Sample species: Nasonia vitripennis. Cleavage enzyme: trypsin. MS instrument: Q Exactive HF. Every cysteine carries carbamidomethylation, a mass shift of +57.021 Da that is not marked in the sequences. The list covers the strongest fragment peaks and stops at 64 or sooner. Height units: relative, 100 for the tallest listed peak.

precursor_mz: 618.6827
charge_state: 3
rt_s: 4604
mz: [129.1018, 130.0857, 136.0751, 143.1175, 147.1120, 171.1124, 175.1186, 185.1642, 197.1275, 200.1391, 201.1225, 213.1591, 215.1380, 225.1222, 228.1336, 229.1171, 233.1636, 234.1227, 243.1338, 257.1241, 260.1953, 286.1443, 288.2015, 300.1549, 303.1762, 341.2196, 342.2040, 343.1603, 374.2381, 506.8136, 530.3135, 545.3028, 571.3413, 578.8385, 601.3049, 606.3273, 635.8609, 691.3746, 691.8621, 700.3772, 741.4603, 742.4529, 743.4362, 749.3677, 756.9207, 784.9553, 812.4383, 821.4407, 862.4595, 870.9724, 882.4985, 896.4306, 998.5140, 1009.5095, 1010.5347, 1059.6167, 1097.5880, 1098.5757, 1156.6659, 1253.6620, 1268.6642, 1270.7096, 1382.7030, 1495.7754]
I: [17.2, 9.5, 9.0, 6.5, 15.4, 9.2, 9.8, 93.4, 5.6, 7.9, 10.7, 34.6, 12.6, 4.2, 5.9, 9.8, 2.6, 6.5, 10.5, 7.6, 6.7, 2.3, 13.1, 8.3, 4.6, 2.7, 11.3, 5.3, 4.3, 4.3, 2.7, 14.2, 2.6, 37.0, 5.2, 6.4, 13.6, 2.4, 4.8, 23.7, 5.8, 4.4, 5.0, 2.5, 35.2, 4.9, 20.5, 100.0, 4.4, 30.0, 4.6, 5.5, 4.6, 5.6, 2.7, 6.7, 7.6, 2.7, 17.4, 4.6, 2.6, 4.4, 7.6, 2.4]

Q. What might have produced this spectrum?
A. IVELEEELRVVGNNLK
Match confidence: confident

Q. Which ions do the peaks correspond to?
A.
129.1018: y1-H2O
130.0857: y1-NH3
147.1120: y1
185.1642: a2
200.1391: internal-NL-CO
201.1225: internal-VE-CO
213.1591: b2
215.1380: internal-EL-CO
225.1222: internal-EL-H2O
228.1336: internal-NL
229.1171: internal-VE
243.1338: internal-EL
260.1953: y2
342.2040: b3
374.2381: y3
506.8136: y9²⁺
545.3028: y5
571.3413: y10²⁺
635.8609: y11²⁺
691.3746: y12-H2O²⁺
691.8621: y12-NH3²⁺
700.3772: y12²⁺
743.4362: y7
756.9207: y13²⁺
812.4383: y14-H2O²⁺
821.4407: y14²⁺
862.4595: y15-NH3²⁺
870.9724: y15²⁺
1270.7096: y11
1382.7030: y12-NH3

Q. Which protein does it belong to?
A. Tropomyosin (A0A7M7TA38), residues 378 to 393 (shared; other genes: 38).

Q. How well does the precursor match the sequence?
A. Theory gives m/z 618.6826; the error is then +0.2 ppm.

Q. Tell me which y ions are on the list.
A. y1, y2, y3, y5, y7, y9, y10, y11, y12, y13, y14 and y15.

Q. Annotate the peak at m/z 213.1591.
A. Ion b2 is the peak at m/z 213.1591: the first 2 residues (IV), charge 1+.